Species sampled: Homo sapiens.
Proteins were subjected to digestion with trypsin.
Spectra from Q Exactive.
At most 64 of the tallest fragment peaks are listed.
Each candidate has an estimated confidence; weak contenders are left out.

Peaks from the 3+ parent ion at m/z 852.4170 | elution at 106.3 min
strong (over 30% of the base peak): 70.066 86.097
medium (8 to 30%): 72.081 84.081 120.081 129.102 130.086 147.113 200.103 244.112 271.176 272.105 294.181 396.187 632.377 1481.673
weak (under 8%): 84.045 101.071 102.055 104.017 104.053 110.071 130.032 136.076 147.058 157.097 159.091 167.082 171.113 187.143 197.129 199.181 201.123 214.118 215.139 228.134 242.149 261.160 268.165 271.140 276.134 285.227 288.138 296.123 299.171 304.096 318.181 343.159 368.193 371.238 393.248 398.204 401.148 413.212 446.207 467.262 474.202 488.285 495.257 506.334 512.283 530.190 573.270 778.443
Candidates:
1. VADGMVFGALLPC(+71.04)EEC(+71.04)SGQLVFK [strong, 90%]
Mods: propionamide on C13 and propionamide on C16
Formula: C113H179N27O34S3
Calculated monoisotopic mass: 2554.2270 Da
Intensity explained: 72%
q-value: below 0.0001
Protein: Poly [ADP-ribose] polymerase 1 (PARP1, P09874)
Organism: Homo sapiens
Measured neutral mass: 2554.229 Da
Residues the ladder does not order: V1-A2, D3-G4, F7-L11, P12-C16, S17-Q19
Interpreted peaks:
- 70.07: imm(P)
- 72.08: imm(V)
- 84.05: imm(E-H2O)
- 84.08: imm(K-NH3)
- 86.10: imm(L/I)
- 101.07: imm(Q)
- 102.06: imm(E)
- 104.05: imm(M)
- 120.08: imm(F)
- 129.10: y1-H2O
- 130.09: y1-NH3
- 147.11: y1
- 171.11: b2
- 197.13: y3++
- 242.15: int. QL
- 244.11: int. PC(+71.04)-CO
- 272.11: int. PC(+71.04)
- 276.13: int. FGA
- 288.14: int. GMV
- 294.18: y2
- 299.17: int. GQL
- 304.10: int. C(+71.04)E
- 343.16: b4
- 393.25: y3
- 401.15: int. PC(+71.04)E
- 446.21: a5
- 474.20: b5
- 488.29: int. QLVF
- 506.33: y4
- 530.19: int. PC(+71.04)EE
- 573.27: b6
- 778.44: y7
- 1481.67: y12